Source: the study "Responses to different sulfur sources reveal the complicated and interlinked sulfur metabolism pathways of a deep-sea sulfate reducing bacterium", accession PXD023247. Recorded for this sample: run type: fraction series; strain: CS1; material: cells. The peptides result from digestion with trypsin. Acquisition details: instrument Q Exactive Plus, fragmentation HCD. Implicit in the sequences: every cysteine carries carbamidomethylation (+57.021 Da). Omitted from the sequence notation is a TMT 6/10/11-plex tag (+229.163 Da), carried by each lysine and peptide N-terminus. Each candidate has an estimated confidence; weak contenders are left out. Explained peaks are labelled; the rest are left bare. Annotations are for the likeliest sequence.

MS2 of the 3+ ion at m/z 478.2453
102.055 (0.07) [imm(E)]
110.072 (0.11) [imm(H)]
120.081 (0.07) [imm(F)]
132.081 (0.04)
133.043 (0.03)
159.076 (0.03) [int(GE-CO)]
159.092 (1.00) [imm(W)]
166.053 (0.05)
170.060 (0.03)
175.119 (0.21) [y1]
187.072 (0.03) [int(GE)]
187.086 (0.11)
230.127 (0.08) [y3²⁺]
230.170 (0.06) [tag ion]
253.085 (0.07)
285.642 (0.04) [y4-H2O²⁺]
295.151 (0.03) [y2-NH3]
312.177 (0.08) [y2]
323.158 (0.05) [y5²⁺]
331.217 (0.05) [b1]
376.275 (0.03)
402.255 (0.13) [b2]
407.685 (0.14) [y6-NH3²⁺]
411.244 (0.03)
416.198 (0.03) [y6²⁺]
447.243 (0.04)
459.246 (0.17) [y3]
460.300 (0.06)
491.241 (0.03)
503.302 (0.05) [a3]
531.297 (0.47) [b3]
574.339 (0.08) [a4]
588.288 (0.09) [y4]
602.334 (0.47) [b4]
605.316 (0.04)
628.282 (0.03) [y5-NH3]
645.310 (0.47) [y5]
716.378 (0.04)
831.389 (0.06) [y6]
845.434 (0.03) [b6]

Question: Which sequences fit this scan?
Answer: TAEAWGEFHR
Posterior probability: 0.99
Could also be: -

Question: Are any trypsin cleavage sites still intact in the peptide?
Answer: No site was missed.

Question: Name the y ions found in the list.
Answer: y1, y2, y3, y4, y5 and y6.

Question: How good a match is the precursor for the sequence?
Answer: Calculated m/z 478.2439 implies an error of +3.0 ppm.

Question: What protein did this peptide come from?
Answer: Elongation factor G (fusA, A0A6P1ZMF2), residues 491 to 500.